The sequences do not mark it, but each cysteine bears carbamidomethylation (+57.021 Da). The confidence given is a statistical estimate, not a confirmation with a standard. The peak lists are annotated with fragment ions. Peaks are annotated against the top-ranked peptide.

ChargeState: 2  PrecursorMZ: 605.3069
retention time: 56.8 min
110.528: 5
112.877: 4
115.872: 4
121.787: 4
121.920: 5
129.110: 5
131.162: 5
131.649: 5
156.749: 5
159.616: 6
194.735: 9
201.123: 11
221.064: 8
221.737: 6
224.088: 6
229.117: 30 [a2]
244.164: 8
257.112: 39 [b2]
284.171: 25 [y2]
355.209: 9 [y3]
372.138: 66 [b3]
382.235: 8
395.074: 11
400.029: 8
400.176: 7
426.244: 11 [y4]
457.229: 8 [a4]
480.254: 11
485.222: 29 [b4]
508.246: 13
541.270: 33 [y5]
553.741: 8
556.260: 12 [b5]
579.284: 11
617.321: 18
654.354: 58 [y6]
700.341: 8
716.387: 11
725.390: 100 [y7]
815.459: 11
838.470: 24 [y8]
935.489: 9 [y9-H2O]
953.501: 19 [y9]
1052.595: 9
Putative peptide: (+27.99)-DIDLALDAAHK
Posterior probability: 85%
Competing matches: none of these [15%]
Mods: formylation on the N-terminus
Molecular formula: C52H84N14O19
Monoisotopic mass: 1208.6037 Da
Precursor error: -3.7 ppm
Backbone bonds with an ion: 8 of 10
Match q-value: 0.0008
Neutral mass: 1208.599 Da
Order not fixed by the main ion series: D1-I2, H10-K11

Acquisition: Enzyme used for proteolysis: trypsin. MS instrument: Orbitrap Fusion Lumos | fragmentation: HCD.